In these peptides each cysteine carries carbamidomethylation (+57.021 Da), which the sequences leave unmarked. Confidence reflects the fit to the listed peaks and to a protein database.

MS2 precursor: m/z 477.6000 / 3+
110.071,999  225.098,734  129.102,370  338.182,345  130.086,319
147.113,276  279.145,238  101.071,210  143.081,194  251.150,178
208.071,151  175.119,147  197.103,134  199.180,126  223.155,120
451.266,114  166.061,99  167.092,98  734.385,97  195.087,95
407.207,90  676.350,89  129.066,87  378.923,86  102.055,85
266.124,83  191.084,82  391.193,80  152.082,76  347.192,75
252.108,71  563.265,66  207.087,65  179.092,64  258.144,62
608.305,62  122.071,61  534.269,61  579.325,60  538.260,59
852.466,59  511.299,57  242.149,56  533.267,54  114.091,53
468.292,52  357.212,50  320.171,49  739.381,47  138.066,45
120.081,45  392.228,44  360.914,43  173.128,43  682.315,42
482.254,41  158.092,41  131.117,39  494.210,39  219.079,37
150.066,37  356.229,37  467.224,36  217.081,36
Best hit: SHLLQLNNHQVK, confident, 99%
Elemental formula: C62H103N21O18; Theoretical neutral mass: 1429.7790 Da; Mass error: -0.6 ppm; Residues the ladder does not order: S1-H2, H9-V11
Fragment ions: {"110.071": "H immonium", "225.098": "b2", "129.102": "y1-H2O", "338.182": "b3", "130.086": "y1-NH3", "147.113": "y1", "101.071": "Q immonium", "251.150": "int HL", "197.103": "a2", "223.155": "int HL-CO", "451.266": "b4", "266.124": "int HQ", "252.108": "int NH", "207.087": "b2-H2O", "579.325": "b5", "852.466": "y7", "511.299": "y4", "242.149": "int LQ", "357.212": "y3-NH3", "320.171": "b3-H2O", "739.381": "y6", "482.254": "y8-NH3^2", "494.210": "int NNHQ", "356.229": "y3-H2O"}

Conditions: Taxonomy: Rattus norvegicus. The sample: method: nanoLC-MS/MS, data-dependent acquisition, label-free. Proteolysis: trypsin.